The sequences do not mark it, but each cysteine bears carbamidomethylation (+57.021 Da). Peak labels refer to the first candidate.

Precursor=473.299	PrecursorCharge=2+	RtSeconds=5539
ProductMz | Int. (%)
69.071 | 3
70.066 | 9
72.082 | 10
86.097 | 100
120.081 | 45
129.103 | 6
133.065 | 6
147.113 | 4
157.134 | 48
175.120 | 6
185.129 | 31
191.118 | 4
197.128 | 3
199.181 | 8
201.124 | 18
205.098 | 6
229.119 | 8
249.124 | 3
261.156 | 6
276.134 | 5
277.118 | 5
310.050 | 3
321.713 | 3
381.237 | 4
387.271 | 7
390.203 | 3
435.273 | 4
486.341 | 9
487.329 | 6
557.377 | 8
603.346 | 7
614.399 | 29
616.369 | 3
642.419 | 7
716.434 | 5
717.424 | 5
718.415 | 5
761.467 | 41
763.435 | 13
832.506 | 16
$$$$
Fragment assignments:
175.12: y1
387.27: y3
486.34: y4
557.38: y5
614.40: y6
761.47: y7
381.24: y7++
832.51: y8
185.13: b2
157.13: a2
205.10: int FG
276.13: int AFG
72.08: imm V
86.10: imm L/I
120.08: imm F
Shortlist:
* IAFGAVLVR, 99%
PTMs: none
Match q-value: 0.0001
Species: Saccharomyces cerevisiae
Neutral mass: 944.583 Da

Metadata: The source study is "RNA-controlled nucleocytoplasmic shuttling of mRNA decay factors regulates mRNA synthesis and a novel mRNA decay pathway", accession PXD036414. The sample analysed here came from Saccharomyces cerevisiae. Recorded for this sample: treatment: anti-FLAG pull-down (bait Xrn1-FLAG); extract: SDS-PAGE in-gel tryptic digest. Proteins were digested with trypsin. Run on Q Exactive, fragmented with HCD.